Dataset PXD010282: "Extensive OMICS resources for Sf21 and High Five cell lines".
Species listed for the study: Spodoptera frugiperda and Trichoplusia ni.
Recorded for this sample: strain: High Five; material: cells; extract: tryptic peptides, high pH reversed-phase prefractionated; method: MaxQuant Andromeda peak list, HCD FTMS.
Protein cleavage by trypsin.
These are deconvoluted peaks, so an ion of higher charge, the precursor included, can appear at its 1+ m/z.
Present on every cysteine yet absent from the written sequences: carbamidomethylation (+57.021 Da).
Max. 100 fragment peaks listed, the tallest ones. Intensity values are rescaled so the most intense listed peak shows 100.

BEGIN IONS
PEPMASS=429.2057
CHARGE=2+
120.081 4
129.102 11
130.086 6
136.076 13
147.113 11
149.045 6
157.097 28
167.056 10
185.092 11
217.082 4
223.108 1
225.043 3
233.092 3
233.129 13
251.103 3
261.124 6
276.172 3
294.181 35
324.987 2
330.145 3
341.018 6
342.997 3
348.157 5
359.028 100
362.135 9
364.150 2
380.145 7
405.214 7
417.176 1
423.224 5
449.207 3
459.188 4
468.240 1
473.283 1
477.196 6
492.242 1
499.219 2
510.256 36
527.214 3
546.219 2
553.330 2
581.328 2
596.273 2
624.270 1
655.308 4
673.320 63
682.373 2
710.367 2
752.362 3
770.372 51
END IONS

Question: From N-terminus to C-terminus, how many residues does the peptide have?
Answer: 7 residues.

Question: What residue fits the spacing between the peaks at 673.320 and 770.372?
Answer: With a residue mass of 97.053, proline (P) matches the gap of 97.052.

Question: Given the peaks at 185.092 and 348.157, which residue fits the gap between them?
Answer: The interval measures 163.065 and matches tyrosine (Y), residue mass 163.063.

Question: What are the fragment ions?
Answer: 147.113 y1; 294.181 y2; 423.224 y3; 510.256 y4; 673.320 y5; 770.372 y6; 185.092 b2; 348.157 b3; 129.102 y1-H2O; 130.086 y1-NH3; 276.172 y2-H2O; 405.214 y3-H2O; 492.242 y4-H2O; 655.308 y5-H2O; 752.362 y6-H2O; 330.145 b3-H2O; 417.176 b4-H2O; 546.219 b5-H2O; 157.097 a2; 217.082 SE internal; 223.108 YS-CO internal; 233.092 YS-H2O internal; 233.129 PY-CO internal; 251.103 YS internal; 261.124 PY internal; 362.135 YSE-H2O internal; 364.150 SEF internal; 380.145 YSE internal; 477.196 PYSE internal; 527.214 YSEF internal; 624.270 PYSEF internal; 120.081 immonium F; 136.076 immonium Y

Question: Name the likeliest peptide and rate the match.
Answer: SPYSEFK
ID confidence: firm
Lower-ranked matches: none in contention

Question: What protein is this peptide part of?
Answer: Small ribosomal subunit protein uS5 (LOC118263612, Q8I865, Spodoptera frugiperda), residues 254 to 260; number of other genes with the same peptide: 1.